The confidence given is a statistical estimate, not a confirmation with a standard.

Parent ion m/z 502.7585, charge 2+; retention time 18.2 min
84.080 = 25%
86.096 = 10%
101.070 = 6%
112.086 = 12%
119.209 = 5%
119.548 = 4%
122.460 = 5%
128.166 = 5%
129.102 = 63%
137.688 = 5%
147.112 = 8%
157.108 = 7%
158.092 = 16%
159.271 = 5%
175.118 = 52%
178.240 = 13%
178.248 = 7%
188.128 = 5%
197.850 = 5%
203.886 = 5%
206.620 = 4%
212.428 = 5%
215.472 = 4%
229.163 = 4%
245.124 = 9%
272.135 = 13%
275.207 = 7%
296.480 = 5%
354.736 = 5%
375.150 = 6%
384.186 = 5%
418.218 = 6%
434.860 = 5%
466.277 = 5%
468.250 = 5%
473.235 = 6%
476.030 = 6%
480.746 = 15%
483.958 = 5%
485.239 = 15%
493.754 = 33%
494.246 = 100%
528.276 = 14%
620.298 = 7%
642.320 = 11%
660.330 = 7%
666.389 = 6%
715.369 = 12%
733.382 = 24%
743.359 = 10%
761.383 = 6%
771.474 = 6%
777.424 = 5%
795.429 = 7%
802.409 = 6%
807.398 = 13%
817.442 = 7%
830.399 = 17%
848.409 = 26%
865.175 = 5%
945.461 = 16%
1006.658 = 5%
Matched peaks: 494.25 = p-NH3(2+); 175.12 = y1; 493.75 = p-H2O(2+); 848.41 = y7; 733.38 = y6; 830.40 = b7; 158.09 = y1-NH3; 528.28 = b4; 272.14 = b2; 112.09 = imm. R-NH3; 715.37 = y6-H2O; 642.32 = b5; 743.36 = b6; 86.10 = imm. L/I; 245.12 = y2-NH3; 157.11 = y1-H2O; 620.30 = y5
First choice: RDIE[Methyl]NTSR
Match confidence: probable, 90%
Monoisotopic mass: 1003.5047 Da | Matched intensity: 50% | Bond coverage: 7 of 7 | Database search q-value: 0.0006 | Neutral mass: 1003.502 Da

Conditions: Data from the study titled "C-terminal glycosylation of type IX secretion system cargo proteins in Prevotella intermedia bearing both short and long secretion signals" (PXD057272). Organism: Prevotella intermedia ATCC 25611 = DSM 20706. Sample conditions: strain: ATCC 25611; medium: brain-heart infusion and tryptic soy broth with hemin, vitamin K and cysteine; time: 24 h growth. Digestion protease: trypsin. The instrument in this experiment was Orbitrap Fusion Lumos; ions were fragmented by HCD.